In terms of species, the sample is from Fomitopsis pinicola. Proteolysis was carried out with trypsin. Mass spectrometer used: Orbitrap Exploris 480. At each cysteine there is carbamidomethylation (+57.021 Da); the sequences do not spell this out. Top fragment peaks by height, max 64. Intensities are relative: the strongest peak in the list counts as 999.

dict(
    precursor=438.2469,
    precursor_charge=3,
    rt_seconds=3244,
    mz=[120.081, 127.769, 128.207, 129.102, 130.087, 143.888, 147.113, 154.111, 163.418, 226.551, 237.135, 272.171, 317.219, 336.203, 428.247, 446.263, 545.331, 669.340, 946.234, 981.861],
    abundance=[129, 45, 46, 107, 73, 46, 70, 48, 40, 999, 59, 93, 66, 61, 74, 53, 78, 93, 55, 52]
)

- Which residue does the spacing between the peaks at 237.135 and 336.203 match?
  Measured gap 99.068 versus residue mass 99.068: a match to valine (V).

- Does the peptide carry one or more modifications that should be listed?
  No modification to report.

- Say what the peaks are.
  y1 at 147.113; y3 at 317.219; y4 at 446.263; y5 at 545.331; b2 at 237.135; b3 at 336.203; b6 at 669.340; y1-H2O at 129.102; y1-NH3 at 130.087; y4-H2O at 428.247; F immonium at 120.081

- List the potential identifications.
  1. HVVFGEVVEGLK: 0.99

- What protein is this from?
  Peptidyl-prolyl cis-trans isomerase (FOMPIDRAFT_1024852, S8F8E9, Fomitopsis schrenkii), residues 124 to 135.

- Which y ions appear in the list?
  y1, y3, y4 and y5.

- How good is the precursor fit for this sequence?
  Theory gives m/z 438.2468; the error is then +0.1 ppm.